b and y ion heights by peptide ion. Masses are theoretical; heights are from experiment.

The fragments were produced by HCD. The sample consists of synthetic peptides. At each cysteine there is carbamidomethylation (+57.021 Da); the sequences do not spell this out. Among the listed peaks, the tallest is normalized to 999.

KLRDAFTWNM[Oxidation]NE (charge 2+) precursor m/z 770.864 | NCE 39
148.060 301 y1
242.186 98 b2
366.214 107 b6^2
398.287 433 b3
409.139 408 y3
416.737 281 b7^2
509.777 270 b8^2
513.314 656 b4
523.182 70 y4
566.799 337 b9^2
584.352 598 b5
731.420 999 b6
832.468 833 b7
1018.547 578 b8
1132.590 821 b9

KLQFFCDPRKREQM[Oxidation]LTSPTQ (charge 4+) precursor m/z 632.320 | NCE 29
147.076 999 y1
242.186 50 b2
248.124 57 y2
345.177 64 y3
370.245 42 b3
517.313 29 b4
627.647 20 b14^3
664.382 32 b5
699.024 51 b16^3
728.035 186 b17^3
760.386 18 b18^3
794.068 108 b19^3
867.449 25 b13^2
939.439 703 b7
1048.032 26 b16^2

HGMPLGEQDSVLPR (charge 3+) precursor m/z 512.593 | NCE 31
175.119 128 y1
195.088 126 b2
242.666 15 y4^2
268.636 22 b5^2
272.172 526 y2
286.182 19 y5^2
297.147 69 b6^2
326.128 601 b3
361.668 66 b7^2
385.256 655 y3
407.725 16 y7^2
423.181 177 b4
484.324 384 y4
526.727 17 b10^2
536.265 661 b5
571.356 780 y5
593.286 646 b6
686.383 999 y6
722.329 479 b7
814.442 333 y7
850.388 61 b8
943.484 24 y8
965.415 107 b9
1000.506 80 y9
1052.447 56 b10
1151.515 47 b11

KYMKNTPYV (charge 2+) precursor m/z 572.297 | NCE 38
118.086 330 y1
281.150 639 y2
292.166 205 b2
361.198 131 y6^2
378.202 999 y3
383.699 112 b6^2
423.206 459 b3
432.226 100 b7^2
479.250 268 y4
551.301 171 b4
721.388 243 y6
766.392 391 b6
852.428 273 y7
1015.492 138 y8
1026.508 100 b8

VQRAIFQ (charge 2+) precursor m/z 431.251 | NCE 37
147.076 999 y1
228.134 173 b2
228.140 173 b4^2
284.682 3 b5^2
294.145 241 y2
384.235 671 b3
455.272 777 b4
568.357 612 b5
634.367 200 y5
715.425 120 b6
762.426 167 y6

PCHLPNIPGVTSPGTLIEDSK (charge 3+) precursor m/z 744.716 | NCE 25
147.113 87 y1
234.145 86 y2
360.168 189 b6^2
403.219 108 y7^2
416.710 220 b7^2
465.237 77 b8^2
478.214 44 y4
480.256 510 y9^2
493.747 172 b9^2
508.234 238 b4
523.772 151 y10^2
543.282 248 b10^2
574.296 62 y11^2
591.298 81 y5
593.805 198 b11^2
623.830 56 y12^2
637.322 219 b12^2
652.341 43 y13^2
700.867 999 y14^2
704.383 77 y6
719.329 163 b6
805.430 85 y7
832.413 810 b7
862.452 125 y8
959.504 689 y9
986.488 87 b9
1046.536 209 y10
1085.556 118 b10
1147.584 317 y11
1273.636 50 b12
1303.674 71 y13